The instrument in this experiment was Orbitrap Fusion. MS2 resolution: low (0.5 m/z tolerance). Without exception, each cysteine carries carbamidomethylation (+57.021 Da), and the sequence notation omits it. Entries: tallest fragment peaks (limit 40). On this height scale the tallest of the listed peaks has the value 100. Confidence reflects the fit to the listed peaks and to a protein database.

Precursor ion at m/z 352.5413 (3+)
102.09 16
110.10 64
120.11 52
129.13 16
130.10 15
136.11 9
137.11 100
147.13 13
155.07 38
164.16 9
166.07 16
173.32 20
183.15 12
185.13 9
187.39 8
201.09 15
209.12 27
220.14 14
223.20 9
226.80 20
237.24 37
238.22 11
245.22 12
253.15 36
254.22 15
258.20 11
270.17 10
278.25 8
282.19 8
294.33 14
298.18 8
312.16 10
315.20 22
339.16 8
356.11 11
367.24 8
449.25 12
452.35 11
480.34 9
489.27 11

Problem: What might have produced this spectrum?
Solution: VHVHDLTVK[Label:13C(6)15N(2)]
Certainty: 98%

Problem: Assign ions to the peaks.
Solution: imm H 110.10, y1-H2O 137.11, y1 155.07, a2 209.12, b2 or b4^2 237.24